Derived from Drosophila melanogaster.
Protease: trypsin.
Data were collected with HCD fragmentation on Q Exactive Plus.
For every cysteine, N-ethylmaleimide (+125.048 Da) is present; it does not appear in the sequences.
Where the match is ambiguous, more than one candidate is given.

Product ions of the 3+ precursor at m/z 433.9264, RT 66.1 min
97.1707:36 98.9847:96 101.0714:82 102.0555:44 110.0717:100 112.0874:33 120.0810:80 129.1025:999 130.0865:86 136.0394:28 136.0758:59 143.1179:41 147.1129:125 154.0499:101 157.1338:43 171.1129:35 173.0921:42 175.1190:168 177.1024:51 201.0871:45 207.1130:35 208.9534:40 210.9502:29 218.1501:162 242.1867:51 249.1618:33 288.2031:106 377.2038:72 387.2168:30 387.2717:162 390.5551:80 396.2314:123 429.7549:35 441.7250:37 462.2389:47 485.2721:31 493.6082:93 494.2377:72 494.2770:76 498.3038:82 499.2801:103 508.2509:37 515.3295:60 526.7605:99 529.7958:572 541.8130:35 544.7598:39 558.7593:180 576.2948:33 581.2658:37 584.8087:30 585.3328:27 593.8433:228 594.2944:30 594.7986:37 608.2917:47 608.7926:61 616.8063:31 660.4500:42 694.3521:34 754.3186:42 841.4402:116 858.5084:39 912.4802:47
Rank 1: LKAEIERIEAK (prob. 99%)
Chemical formula: C57H102N16O18
Mass error: +1.2 ppm
Matched intensity: 47%
Backbone bonds with an ion: 6 of 10
From protein: HMG-coA reductase degradation 3, isoform A (Hrd3, Q9V415)
Organism: Drosophila melanogaster
Observed mass: 1298.757 Da
Order taken from the database: I5-E9
Peaks accounted for: imm E (102.0555) | imm R-NH3 (112.0874) | y1-H2O (129.1025) | y1-NH3 (130.0865) | y1 (147.1129) | y2 (218.1501) | b2 (242.1867) | y10(3+) (396.2314) | y7(2+) (429.7549) | y8-H2O(2+) (485.2721) | y8(2+) (494.2770) | y9(2+) (529.7958) | b9(2+) (541.8130) | y10-NH3(2+) (585.3328) | y10(2+) (593.8433) | y7 (858.5084)